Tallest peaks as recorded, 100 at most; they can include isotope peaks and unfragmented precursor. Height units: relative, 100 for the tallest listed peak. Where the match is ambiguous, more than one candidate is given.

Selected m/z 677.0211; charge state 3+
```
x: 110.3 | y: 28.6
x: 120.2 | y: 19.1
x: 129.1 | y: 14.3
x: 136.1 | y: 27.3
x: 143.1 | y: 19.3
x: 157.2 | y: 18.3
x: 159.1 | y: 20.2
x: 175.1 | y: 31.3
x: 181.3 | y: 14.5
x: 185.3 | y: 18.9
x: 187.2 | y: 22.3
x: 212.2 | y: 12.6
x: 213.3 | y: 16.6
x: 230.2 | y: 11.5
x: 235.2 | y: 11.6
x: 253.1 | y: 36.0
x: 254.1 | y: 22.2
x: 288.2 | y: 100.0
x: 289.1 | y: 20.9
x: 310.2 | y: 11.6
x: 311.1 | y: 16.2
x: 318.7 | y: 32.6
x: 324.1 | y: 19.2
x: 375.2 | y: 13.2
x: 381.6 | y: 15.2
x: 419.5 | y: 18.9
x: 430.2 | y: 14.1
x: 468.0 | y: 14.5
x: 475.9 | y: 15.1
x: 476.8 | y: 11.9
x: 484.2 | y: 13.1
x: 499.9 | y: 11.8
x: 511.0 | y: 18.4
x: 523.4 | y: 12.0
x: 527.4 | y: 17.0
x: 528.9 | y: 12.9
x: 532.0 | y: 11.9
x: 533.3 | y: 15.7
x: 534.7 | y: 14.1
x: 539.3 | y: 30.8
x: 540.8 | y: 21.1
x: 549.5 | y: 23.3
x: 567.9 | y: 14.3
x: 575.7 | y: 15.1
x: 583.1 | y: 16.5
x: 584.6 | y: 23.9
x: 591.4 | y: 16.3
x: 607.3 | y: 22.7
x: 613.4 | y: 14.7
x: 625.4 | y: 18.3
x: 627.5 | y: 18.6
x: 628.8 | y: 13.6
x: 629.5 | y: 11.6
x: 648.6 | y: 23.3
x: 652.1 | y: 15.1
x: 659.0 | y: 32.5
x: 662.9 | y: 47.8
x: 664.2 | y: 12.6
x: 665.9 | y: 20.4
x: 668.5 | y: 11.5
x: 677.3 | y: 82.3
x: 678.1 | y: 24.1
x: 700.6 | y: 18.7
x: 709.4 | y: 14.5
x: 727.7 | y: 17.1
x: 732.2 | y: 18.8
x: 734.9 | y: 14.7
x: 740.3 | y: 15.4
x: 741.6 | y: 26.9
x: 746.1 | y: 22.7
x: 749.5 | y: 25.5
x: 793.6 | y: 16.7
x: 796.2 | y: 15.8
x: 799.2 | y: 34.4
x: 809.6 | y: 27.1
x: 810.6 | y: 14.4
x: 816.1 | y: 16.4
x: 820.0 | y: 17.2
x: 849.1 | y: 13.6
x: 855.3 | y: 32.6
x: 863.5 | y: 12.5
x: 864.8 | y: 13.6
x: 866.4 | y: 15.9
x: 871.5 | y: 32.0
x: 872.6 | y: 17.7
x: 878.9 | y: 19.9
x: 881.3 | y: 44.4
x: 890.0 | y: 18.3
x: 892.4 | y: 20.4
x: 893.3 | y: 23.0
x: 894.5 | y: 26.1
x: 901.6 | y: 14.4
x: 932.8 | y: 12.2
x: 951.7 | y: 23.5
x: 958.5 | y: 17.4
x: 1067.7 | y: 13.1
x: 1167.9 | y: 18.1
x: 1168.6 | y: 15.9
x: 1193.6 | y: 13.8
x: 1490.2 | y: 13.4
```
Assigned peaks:
175.1  y1
253.1  b2
288.2  y2
318.7  b7^2
324.1  b3
375.2  b8^2
419.5  y7^2
539.3  b6
584.6  y11^2
629.5  y5
700.6  y6
746.1  y14^2
749.5  b8
871.5  b18^2
894.5  y8
951.7  y9
Proposed peptide: HDASGAPLLTDGGHAILDLR
Match confidence: firm, 99%
Competing matches: none
Modified residues: none; Formula: C87H141N27O29; Monoisotopic mass: 2028.0389 Da; Explained intensity: 23%; Bonds covered: 13 of 19; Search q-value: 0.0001; Protein: Ribose-5-phosphate isomerase A (rpiA, A9W537); Organism: Methylorubrum extorquens; Stretches of unproven order: H1-D2, S4-A6, T10-D11, I16-D18

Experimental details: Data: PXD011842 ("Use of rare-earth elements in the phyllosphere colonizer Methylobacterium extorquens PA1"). Species of origin: Methylorubrum extorquens PA1. Experimental condition: strain: PA1; material: bacterial cells. Proteins were cut into peptides with trypsin. Note that the data were acquired on Orbitrap Fusion with HCD fragmentation. Low-resolution MS/MS; allow 0.5 m/z on fragment masses.